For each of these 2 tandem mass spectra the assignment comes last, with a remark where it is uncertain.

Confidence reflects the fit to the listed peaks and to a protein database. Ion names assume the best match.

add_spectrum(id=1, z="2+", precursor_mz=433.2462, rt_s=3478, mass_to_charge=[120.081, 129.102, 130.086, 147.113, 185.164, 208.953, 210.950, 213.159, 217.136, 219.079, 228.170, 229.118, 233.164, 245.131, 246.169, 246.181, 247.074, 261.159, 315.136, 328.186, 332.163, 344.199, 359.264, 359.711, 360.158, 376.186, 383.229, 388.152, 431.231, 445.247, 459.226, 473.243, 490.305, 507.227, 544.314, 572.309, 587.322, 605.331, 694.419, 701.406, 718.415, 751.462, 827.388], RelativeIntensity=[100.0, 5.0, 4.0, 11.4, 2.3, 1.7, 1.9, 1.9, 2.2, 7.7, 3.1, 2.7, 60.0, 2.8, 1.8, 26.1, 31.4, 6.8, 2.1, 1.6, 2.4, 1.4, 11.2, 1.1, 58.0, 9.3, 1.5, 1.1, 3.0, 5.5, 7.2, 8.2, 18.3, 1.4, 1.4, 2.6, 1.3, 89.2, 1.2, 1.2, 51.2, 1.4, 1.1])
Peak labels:
| m/z | ion |
|---|---|
| 147.113 | y1 +K |
| 718.415 | y6 |
| 359.711 | y6^2 |
| 261.159 | b2 +FI |
| 605.331 | b5 +SRT |
| 129.102 | y1-H2O |
| 130.086 | y1-NH3 |
| 344.199 | y3-H2O |
| 701.406 | y6-NH3 |
| 587.322 | b5-H2O |
| 233.164 | a2 |
| 459.226 | int(SRTN) |
| 120.081 | imm F |
Putative peptide: FISRTNK
Probability: 0.80
Also possible: something else, probability 0.20

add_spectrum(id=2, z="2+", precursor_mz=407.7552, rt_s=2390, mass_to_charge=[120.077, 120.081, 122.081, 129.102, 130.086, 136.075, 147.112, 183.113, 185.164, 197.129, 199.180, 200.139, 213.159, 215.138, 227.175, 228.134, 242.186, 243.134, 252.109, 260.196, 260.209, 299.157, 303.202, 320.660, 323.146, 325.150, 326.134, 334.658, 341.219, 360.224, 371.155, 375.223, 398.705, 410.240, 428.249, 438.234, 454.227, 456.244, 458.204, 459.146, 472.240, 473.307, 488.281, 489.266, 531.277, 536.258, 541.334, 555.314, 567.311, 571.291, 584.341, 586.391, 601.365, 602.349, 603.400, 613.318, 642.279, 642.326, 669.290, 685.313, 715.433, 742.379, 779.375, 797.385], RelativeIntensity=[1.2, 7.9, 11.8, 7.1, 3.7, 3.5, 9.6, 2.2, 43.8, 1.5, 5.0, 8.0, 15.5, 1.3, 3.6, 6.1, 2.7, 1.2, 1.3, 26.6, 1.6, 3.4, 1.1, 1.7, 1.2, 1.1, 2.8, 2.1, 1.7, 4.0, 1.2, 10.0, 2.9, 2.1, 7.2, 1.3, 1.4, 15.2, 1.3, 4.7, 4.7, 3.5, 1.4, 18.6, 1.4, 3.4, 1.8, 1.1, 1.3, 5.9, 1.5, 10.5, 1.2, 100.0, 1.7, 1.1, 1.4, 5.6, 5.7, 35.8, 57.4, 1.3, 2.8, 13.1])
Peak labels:
| m/z | ion |
|---|---|
| 147.112 | y1 +K |
| 260.196 | y2 +L |
| 375.223 | y3 +D |
| 489.266 | y4 +N |
| 602.349 | y5 +L |
| 715.433 | y6 +L |
| 213.159 | b2 +VL |
| 555.314 | b5 +LND |
| 129.102 | y1-H2O |
| 130.086 | y1-NH3 |
| 242.186 | y2-H2O |
| 472.240 | y4-NH3 |
| 584.341 | y5-H2O |
| 185.164 | a2 |
| 199.180 | int(LL-CO) |
| 200.139 | int(LN-CO) |
| 227.175 | int(LL) |
| 228.134 | int(LN) |
| 341.219 | int(LLN) |
| 456.244 | int(LLND) |
Putative peptide: VLLNDLK
Probability: 0.50
Also possible: VLINDLK, probability 0.50

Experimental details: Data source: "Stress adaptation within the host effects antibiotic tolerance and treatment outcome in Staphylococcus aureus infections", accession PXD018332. The origin of the sample is Staphylococcus aureus. Cleavage enzyme: trypsin. Mass spectrometer used: Q Exactive.